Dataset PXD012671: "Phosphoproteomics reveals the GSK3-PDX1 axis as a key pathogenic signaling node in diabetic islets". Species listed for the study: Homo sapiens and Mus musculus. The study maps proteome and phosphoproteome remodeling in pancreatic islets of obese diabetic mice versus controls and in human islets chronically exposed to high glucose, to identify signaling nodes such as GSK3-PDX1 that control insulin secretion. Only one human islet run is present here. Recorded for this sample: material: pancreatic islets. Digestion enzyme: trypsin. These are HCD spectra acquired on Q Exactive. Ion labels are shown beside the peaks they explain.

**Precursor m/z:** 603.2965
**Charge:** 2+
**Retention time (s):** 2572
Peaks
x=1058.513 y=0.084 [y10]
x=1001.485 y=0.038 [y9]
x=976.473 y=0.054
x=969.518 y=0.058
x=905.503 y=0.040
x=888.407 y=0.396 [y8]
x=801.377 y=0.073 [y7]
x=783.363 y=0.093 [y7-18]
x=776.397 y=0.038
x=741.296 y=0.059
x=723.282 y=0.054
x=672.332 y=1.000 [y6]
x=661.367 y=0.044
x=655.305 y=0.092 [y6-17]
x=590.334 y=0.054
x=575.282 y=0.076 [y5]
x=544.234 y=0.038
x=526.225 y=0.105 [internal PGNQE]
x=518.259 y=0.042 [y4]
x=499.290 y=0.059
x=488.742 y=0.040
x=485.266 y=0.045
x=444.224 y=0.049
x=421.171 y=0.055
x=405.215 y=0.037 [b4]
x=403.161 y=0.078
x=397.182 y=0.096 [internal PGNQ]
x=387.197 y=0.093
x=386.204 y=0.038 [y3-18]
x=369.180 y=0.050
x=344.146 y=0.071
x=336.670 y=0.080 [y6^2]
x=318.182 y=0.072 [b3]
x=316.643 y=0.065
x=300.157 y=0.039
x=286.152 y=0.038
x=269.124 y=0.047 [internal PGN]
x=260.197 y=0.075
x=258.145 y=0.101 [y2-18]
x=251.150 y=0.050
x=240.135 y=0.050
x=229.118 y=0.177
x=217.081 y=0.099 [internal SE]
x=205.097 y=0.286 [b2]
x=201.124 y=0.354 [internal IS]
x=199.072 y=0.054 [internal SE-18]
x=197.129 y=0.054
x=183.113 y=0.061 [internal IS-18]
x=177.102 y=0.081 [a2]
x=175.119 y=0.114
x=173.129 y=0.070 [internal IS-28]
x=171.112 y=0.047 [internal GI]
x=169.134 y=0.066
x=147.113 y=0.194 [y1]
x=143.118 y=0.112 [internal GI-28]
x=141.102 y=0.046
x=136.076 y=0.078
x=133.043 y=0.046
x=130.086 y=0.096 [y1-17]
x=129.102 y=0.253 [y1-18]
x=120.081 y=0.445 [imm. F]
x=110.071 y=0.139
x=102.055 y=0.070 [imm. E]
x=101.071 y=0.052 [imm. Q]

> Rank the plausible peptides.
1. FGISEPGNQEK (confidence 99%)

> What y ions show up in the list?
y1, y4, y5, y6, y7, y8, y9 and y10.

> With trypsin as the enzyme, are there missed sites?
No, none.

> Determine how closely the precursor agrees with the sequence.
Against the calculated m/z of 603.2935, the error is +5.0 ppm.